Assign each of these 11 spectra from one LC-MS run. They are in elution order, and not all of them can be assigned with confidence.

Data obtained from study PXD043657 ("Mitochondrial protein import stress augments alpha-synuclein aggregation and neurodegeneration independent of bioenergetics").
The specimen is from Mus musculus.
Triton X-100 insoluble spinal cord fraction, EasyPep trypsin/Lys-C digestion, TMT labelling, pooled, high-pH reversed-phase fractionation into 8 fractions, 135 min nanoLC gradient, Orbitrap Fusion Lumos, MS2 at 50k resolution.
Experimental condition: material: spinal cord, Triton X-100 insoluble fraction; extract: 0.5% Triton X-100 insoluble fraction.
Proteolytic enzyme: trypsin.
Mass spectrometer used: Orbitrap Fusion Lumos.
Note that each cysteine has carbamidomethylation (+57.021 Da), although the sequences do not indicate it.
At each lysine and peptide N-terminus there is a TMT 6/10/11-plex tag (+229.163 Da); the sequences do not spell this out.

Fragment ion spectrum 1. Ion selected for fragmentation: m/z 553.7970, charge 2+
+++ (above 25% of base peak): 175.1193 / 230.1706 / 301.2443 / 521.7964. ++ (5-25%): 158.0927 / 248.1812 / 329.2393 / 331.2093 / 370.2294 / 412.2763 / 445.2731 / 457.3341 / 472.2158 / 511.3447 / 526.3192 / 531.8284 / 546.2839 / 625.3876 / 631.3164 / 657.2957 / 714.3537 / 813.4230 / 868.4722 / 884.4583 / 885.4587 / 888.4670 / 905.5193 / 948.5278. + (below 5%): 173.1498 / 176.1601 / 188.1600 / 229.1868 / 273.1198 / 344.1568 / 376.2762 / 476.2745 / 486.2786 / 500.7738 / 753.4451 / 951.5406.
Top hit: VM[+15.9949]VNQDR - 95%
Theoretical neutral mass: 1105.5753 Da | Intensity explained: 66% | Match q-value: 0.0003 | Precursor neutral mass: 1105.579 Da
Annotation: [(521.7964, "precursor-CH4SO++"), (175.1193, "y1+"), (230.1706, "cleaved tag"), (301.2443, "a1+"), (329.2393, "b1+"), (714.3537, "y6-CH4SO+"), (412.2763, "b2-CH4SO+"), (868.4722, "b6-CH4SO+"), (158.0927, "y1-NH3+"), (511.3447, "b3-CH4SO+"), (625.3876, "b4-CH4SO+"), (631.3164, "y5+"), (476.2745, "b2+"), (273.1198, "y2-NH3+"), (753.4451, "b5-CH4SO+")]

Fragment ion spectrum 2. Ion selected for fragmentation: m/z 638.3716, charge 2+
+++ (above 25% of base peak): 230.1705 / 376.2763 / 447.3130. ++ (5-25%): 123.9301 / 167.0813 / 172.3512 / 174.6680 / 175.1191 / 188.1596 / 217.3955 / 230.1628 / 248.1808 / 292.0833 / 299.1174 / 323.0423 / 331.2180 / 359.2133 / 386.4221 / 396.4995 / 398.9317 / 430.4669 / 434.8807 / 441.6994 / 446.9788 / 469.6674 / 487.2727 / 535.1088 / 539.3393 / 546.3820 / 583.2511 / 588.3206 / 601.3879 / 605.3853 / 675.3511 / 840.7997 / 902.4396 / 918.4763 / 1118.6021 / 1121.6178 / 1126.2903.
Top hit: EQTSPQK - 90%
Theoretical neutral mass: 1274.7236 Da | Intensity explained: 44% | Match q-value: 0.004 | Precursor neutral mass: 1274.729 Da
Annotation: [(230.1705, "cleaved tag"), (376.2763, "y1+"), (601.3879, "y3+"), (359.2133, "b1+"), (675.3511, "b4+"), (331.2180, "a1+"), (487.2727, "b2+"), (588.3206, "b3+")]

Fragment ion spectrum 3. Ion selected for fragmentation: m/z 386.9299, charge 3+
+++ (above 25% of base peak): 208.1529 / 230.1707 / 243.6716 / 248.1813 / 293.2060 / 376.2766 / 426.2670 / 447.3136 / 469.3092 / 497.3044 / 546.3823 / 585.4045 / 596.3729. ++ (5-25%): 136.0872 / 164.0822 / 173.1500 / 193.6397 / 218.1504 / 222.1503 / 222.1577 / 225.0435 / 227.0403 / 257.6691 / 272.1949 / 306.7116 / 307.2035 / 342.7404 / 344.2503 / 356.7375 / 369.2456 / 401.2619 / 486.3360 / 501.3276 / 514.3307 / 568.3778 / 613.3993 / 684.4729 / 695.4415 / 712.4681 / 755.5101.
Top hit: RGAVVAK - 99%
Theoretical neutral mass: 1157.7650 Da | Intensity explained: 59% | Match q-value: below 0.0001 | Precursor neutral mass: 1157.768 Da
Annotation: [(447.3136, "y2+"), (497.3044, "b3-NH3+"), (230.1707, "cleaved tag"), (376.2766, "y1+"), (426.2670, "b2-NH3+"), (596.3729, "b4-NH3+"), (585.4045, "a4+"), (546.3823, "y3+"), (257.6691, "b3++"), (613.3993, "b4+"), (684.4729, "a5+"), (514.3307, "b3+"), (307.2035, "b4++"), (193.6397, "b1++"), (222.1503, "b2++"), (486.3360, "a3+"), (695.4415, "b5-NH3+"), (712.4681, "b5+"), (356.7375, "b5++")]

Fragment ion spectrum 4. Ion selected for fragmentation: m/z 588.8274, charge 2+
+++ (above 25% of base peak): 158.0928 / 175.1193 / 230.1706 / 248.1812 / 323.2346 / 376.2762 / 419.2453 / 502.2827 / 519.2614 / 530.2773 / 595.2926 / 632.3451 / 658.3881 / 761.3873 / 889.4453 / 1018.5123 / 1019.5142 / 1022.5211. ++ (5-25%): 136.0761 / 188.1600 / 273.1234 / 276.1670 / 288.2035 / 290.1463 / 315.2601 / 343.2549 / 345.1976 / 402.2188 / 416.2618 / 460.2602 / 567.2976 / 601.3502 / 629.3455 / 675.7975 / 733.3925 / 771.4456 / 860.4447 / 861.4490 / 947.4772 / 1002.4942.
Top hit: SSDLEQLR - 99%
Theoretical neutral mass: 1175.6349 Da | Intensity explained: 44% | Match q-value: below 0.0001 | Precursor neutral mass: 1175.640 Da
Annotation: [(230.1706, "cleaved tag"), (175.1193, "y1+"), (519.2614, "b3+"), (658.3881, "y5+"), (761.3873, "b5+"), (632.3451, "b4+"), (889.4453, "b6+"), (158.0928, "y1-NH3+"), (416.2618, "y3+"), (861.4490, "a6+"), (288.2035, "y2+"), (733.3925, "a5+"), (860.4447, "y7+")]

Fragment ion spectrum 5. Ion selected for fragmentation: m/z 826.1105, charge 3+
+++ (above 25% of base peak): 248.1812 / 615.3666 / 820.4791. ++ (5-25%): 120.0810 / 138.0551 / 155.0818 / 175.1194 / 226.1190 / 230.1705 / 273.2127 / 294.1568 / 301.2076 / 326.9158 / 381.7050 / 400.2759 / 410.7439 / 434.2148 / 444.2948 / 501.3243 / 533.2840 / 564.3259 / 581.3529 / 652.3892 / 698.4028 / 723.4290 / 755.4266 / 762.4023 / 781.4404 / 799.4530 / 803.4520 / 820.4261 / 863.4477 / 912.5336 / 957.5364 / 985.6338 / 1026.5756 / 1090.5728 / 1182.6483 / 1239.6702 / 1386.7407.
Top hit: AVTNM[+15.9949]TLNFGPQHPAAHGVLR - 99%
Theoretical neutral mass: 2475.3008 Da | Intensity explained: 87% | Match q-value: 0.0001 | Precursor neutral mass: 2475.310 Da
Annotation: [(820.4791, "y8+"), (615.3666, "b4+"), (230.1705, "cleaved tag"), (400.2759, "b2+"), (803.4520, "y8-NH3+"), (1026.5756, "b8-CH4SO+"), (957.5364, "y9+"), (698.4028, "b5-CH4SO+"), (799.4530, "b6-CH4SO+"), (1239.6702, "y12+"), (301.2076, "b1+"), (501.3243, "b3+"), (175.1194, "y1+"), (1182.6483, "y11+"), (912.5336, "b7-CH4SO+"), (533.2840, "internal PAAHGV"), (434.2148, "internal QHPA"), (273.2127, "a1+"), (762.4023, "b5+"), (120.0810, "immonium F"), (1386.7407, "y13+"), (581.3529, "y5+"), (863.4477, "b6+"), (226.1190, "internal PQ"), (652.3892, "y6+"), (294.1568, "internal HGV"), (820.4261, "precursor-NH3+++"), (155.0818, "internal GP"), (564.3259, "y5-NH3+"), (723.4290, "y7+"), (1090.5728, "b8+"), (444.2948, "y4+"), (410.7439, "y8++")]

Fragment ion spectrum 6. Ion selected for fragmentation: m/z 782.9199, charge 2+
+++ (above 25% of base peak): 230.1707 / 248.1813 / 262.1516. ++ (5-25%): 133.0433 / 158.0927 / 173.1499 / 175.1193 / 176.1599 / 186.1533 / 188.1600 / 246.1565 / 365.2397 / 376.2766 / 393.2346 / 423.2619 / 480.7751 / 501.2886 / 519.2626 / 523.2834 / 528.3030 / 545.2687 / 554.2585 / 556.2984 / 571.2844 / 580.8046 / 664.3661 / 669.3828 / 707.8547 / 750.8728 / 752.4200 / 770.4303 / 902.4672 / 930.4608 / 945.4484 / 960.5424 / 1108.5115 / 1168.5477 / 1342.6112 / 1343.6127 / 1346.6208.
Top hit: SSDFGTTYTK - 60%
Precursor neutral mass: 1563.825 Da
Annotation: [(230.1707, "cleaved tag"), (519.2626, "b3+"), (376.2766, "y1+")]

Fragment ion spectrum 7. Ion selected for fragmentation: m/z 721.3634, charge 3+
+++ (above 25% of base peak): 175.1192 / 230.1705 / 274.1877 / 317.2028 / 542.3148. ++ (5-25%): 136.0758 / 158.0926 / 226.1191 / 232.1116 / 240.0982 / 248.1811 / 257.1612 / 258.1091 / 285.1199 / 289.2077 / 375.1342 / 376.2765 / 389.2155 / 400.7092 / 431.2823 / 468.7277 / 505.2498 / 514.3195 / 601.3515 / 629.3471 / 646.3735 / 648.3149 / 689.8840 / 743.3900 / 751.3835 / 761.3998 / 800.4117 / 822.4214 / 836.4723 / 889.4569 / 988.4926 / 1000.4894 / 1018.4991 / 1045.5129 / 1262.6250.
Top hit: SPQSNGTSGVEQICVDVR - 99%
Theoretical neutral mass: 2161.0636 Da | Intensity explained: 75% | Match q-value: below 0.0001 | Precursor neutral mass: 2161.068 Da
Annotation: [(274.1877, "y2+"), (230.1705, "cleaved tag"), (175.1192, "y1+"), (542.3148, "b3+"), (317.2028, "b1+"), (648.3149, "y5+"), (1018.4991, "y8+"), (743.3900, "b5+"), (800.4117, "b6+"), (889.4569, "y7+"), (761.3998, "y6+"), (629.3471, "b4+"), (1045.5129, "b9+"), (514.3195, "a3+"), (389.2155, "y3+"), (375.1342, "internal CVD"), (240.0982, "internal EQ-H2O"), (258.1091, "internal EQ"), (257.1612, "y2-NH3+"), (289.2077, "a1+"), (158.0926, "y1-NH3+"), (988.4926, "b8+"), (601.3515, "a4+"), (226.1191, "internal PQ"), (1000.4894, "y8-H2O+")]

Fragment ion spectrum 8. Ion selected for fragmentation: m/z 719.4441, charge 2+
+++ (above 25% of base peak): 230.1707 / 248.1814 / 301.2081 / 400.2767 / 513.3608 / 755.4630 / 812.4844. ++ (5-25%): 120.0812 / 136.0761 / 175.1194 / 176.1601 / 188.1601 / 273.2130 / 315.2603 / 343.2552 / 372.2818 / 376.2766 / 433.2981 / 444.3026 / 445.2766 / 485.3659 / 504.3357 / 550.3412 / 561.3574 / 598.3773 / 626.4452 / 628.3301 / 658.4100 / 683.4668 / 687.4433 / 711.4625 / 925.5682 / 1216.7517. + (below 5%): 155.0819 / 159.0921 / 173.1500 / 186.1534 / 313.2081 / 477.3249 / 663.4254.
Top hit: LTAM[+15.9949]LISSK - 90%
Theoretical neutral mass: 1436.8678 Da | Intensity explained: 26% | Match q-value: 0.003 | Precursor neutral mass: 1436.874 Da
Annotation: [(230.1707, "cleaved tag"), (376.2766, "y1+"), (687.4433, "precursor-CH4SO++"), (343.2552, "b1+"), (550.3412, "y3+"), (598.3773, "b4-CH4SO+"), (315.2603, "a1+"), (711.4625, "b5-CH4SO+"), (444.3026, "b2+"), (663.4254, "y4+")]
Probably mixed in: AVLLGPPGAGK [z=2] - b2+ 400.2767, y2+ 433.2981, y3+ 504.3357, b3+ 513.3608, y4+ 561.3574, b4+ 626.4452, y5+ 658.4100, b5+ 683.4668, y6+ 755.4630, y7+ 812.4844, y8+ 925.5682

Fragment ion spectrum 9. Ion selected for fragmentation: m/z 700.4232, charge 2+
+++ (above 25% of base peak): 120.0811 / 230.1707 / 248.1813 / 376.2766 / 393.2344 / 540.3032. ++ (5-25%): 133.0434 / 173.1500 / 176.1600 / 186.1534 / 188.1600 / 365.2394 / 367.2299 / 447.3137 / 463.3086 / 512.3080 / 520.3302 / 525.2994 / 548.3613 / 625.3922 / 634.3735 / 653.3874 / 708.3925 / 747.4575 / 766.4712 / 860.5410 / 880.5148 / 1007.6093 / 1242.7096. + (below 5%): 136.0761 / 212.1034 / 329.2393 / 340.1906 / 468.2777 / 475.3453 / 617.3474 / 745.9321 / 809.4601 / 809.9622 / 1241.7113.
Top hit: YFILNGSK - 99%
Theoretical neutral mass: 1398.8277 Da | Intensity explained: 66% | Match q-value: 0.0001 | Precursor neutral mass: 1398.832 Da
Annotation: [(230.1707, "cleaved tag"), (120.0811, "immonium F"), (540.3032, "b2+"), (393.2344, "b1+"), (376.2766, "y1+"), (653.3874, "b3+"), (365.2394, "a1+"), (634.3735, "y4+"), (747.4575, "y5+"), (520.3302, "y3+"), (512.3080, "a2+"), (766.4712, "b4+"), (463.3086, "y2+"), (625.3922, "a3+"), (860.5410, "y6+"), (1007.6093, "y7+"), (880.5148, "b5+"), (136.0761, "immonium Y"), (617.3474, "y4-NH3+")]

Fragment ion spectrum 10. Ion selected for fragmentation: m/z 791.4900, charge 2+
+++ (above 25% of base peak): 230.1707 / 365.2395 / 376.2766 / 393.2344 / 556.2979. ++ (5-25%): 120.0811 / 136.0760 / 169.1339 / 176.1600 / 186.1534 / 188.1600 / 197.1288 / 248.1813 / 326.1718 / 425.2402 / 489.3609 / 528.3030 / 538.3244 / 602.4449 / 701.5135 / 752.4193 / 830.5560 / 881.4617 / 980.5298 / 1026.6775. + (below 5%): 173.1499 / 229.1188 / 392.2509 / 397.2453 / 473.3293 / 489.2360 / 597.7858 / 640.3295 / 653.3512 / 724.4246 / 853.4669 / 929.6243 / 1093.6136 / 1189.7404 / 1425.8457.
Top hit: YYPVEVLLK - 99%
Theoretical neutral mass: 1580.9584 Da | Intensity explained: 90% | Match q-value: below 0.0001 | Precursor neutral mass: 1580.965 Da
Annotation: [(230.1707, "cleaved tag"), (393.2344, "b1+"), (556.2979, "b2+"), (376.2766, "y1+"), (365.2395, "a1+"), (489.3609, "y2+"), (881.4617, "b5+"), (528.3030, "a2+"), (326.1718, "internal PVE"), (602.4449, "y3+"), (425.2402, "internal PVEV"), (1026.6775, "y7+"), (169.1339, "internal PV-CO"), (980.5298, "b6+"), (701.5135, "y4+"), (197.1288, "internal PV"), (830.5560, "y5+"), (752.4193, "b4+"), (136.0760, "immonium Y"), (538.3244, "internal PVEVL"), (1093.6136, "b7+"), (489.2360, "internal YPVE"), (724.4246, "a4+"), (853.4669, "a5+"), (229.1188, "internal VE"), (1189.7404, "y8+"), (929.6243, "y6+"), (653.3512, "b3+")]

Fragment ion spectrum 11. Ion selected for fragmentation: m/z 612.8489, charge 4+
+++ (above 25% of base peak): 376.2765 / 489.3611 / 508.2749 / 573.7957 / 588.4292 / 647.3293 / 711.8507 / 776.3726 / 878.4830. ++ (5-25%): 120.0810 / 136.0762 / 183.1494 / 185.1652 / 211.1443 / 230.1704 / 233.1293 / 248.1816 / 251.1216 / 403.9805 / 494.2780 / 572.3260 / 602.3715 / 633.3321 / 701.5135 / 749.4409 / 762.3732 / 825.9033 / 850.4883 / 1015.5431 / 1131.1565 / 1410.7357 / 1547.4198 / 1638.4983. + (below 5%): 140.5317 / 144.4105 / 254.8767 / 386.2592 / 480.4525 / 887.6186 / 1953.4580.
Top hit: ASITFEHMFEEVPIVIK - 99%
Theoretical neutral mass: 2447.3540 Da | Intensity explained: 82% | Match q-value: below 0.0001 | Precursor neutral mass: 2447.366 Da
Annotation: [(508.2749, "b7++"), (376.2765, "y1+"), (878.4830, "b6+"), (489.3611, "y2+"), (588.4292, "y3+"), (711.8507, "b10++"), (776.3726, "b11++"), (647.3293, "b9++"), (573.7957, "b8++"), (183.1494, "internal PI-CO"), (230.1704, "cleaved tag"), (749.4409, "b5+"), (120.0810, "immonium F"), (211.1443, "internal PI"), (1015.5431, "b7+"), (701.5135, "y4+"), (602.3715, "b4+"), (850.4883, "a6+"), (825.9033, "b12++")]